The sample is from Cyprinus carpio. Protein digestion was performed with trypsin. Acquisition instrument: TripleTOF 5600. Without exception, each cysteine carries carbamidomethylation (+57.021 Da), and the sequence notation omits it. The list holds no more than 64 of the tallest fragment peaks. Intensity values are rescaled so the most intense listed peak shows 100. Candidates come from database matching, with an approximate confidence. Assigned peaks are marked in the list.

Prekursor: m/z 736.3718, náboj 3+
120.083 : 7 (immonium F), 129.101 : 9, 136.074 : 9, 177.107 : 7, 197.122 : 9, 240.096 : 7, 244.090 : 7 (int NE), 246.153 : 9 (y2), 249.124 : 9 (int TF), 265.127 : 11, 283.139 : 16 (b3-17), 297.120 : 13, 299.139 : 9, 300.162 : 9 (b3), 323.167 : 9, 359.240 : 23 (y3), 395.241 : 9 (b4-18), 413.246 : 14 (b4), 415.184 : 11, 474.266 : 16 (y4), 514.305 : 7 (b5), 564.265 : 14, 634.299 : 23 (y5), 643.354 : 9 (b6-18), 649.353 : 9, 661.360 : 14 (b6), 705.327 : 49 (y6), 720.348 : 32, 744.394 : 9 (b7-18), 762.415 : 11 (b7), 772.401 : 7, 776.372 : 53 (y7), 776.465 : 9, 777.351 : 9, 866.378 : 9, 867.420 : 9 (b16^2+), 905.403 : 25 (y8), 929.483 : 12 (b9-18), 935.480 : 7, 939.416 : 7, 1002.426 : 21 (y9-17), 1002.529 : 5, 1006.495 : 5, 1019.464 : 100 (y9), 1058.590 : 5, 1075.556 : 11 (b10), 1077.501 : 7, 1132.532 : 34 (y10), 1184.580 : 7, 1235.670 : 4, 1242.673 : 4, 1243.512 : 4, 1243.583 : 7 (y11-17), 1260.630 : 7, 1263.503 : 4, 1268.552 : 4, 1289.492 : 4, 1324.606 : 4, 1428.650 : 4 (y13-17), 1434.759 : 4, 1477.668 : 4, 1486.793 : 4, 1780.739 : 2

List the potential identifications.
GNKLTFTGQQINEAACDLAR [high, 99%]

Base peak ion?
The peak at m/z 1019.464 is assigned to y9, which represents the last 9 residues (NEAACDLAR), charge 1+.

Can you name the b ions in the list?
b3, b4, b5, b6, b7, b10 and b16.